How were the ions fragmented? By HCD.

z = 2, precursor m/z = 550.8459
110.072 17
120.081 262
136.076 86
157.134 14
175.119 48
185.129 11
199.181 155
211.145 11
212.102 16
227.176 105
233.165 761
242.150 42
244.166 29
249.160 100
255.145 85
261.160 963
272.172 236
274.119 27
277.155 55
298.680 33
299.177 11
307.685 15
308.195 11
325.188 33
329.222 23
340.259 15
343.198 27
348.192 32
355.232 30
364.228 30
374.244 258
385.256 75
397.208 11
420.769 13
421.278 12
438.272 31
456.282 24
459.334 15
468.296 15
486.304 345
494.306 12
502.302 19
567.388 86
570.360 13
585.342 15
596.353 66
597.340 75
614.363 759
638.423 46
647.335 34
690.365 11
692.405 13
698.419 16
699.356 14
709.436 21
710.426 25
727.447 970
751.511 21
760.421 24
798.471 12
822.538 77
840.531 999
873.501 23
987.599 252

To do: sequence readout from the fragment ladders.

From precursor m/z 550.8459 and charge 2+, the neutral mass comes to 1099.677 Da.

From the C-terminus, the y series, with water plus one proton (19.018) as its origin:
y1 175.119: +156.101 = R
y2 272.172: +97.053 = P
y3 385.256: +113.084 = L/I
y4 486.304: +101.048 = T
y5 614.363: +128.059 = Q
y6 727.447: +113.084 = L/I
y7 840.531: +113.084 = L/I
y8 987.599: +147.068 = F
The gap from the last y ion to the whole peptide (MH+) is 113.09, which corresponds to L/I

b ladder, starting at 1.007 for a proton, read from the N-terminus:
b2 261.160: +260.153 = a mass that would fit F + L/I
b3 374.244: +113.084 = L/I

Calculated mass 1099.675 Da; matched peptide IFIIQTIPR. Caveat: nothing in these steps tells L from I.

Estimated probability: 99%
Labelled peaks: 175.119 [y1] | 272.172 [y2] | 385.256 [y3] | 486.304 [y4] | 614.363 [y5] | 307.685 [y5(2+)] | 727.447 [y6] | 364.228 [y6(2+)] | 840.531 [y7] | 420.769 [y7(2+)] | 987.599 [y8] | 494.306 [y8(2+)] | 261.160 [b2] | 374.244 [b3] | 255.145 [y2-17] | 468.296 [y4-18] | 596.353 [y5-18] | 597.340 [y5-17] | 298.680 [y5-18(2+)] | 709.436 [y6-18] | 710.426 [y6-17] | 698.419 [b6-18] | 233.165 [a2] | 199.181 [int. II-28] | 211.145 [int. IP] | 227.176 [int. II] | 242.150 [int. IQ] | 325.188 [int. IQT-18] | 343.198 [int. IQT] | 355.232 [int. IIQ] | 456.282 [int. IIQT] | 502.302 [int. FIIQ] | 120.081 [immonium F]